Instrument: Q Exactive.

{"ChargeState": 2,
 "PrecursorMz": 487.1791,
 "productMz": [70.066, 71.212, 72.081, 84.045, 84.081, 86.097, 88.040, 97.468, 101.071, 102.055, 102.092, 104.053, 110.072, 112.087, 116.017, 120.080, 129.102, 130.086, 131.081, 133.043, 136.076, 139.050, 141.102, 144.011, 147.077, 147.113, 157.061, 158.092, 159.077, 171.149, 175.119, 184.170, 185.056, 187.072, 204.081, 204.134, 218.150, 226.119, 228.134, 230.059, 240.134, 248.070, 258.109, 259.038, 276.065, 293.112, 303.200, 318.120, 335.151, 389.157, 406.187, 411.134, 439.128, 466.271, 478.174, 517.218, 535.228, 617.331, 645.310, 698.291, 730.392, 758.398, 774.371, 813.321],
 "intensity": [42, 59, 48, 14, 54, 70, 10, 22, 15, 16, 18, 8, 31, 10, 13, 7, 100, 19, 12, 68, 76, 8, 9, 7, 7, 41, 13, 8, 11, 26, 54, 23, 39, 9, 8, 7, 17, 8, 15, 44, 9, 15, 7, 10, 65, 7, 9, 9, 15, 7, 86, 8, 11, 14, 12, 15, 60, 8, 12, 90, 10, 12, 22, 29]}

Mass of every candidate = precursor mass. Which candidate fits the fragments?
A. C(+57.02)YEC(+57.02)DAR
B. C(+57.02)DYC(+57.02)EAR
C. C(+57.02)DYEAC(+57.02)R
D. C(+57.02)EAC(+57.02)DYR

C

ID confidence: near certain
Explained peaks: y(5) at 698.291; y(3) at 406.187; imm. Y at 136.076; a(1) at 133.043; b(2) at 276.065; y(4) at 535.228; y(1) at 175.119; y(6) at 813.321; imm. E at 102.055; a(2) at 248.070; y(2) at 335.151; y(4)-18 at 517.218; imm. E-18 at 84.045; parent-18^2 at 478.174; b(3) at 439.128; imm. R-17 at 112.087; imm. D at 88.040; y(2)-17 at 318.120; a(3) at 411.134; y(1)-17 at 158.092; y(3)-17 at 389.157